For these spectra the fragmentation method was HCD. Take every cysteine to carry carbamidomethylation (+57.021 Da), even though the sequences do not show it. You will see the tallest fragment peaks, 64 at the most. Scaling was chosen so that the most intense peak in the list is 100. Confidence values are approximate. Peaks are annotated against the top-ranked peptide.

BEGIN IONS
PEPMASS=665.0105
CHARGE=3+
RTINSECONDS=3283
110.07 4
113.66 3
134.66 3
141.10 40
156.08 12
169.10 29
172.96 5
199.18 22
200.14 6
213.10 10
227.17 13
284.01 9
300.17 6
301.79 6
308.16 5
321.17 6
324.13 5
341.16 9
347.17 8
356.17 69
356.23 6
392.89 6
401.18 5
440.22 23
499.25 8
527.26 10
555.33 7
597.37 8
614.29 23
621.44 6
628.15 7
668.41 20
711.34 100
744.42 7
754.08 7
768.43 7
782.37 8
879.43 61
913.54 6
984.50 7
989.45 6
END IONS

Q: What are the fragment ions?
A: y(1)+ (156.08), y(2)+ (213.10), y(3)+ (341.16), y(4)+ (440.22), y(5)+ (527.26), y(6)+ (614.29), y(7)+ (711.34), y(7)++ (356.17), y(8)+ (782.37), y(9)+ (879.43), b(2)+ (227.17), b(5)+ (597.37), b(6)+ (668.41), y(3)-NH3+ (324.13), y(7)-H2O++ (347.17), a(2)+ (199.18), internal PA-CO (141.10), internal PA (169.10), internal IW (300.17), internal PSSVQ (499.25), imm H (110.07)

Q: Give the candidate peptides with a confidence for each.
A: LIIWAAMDSIPAPSSVQGH (very high)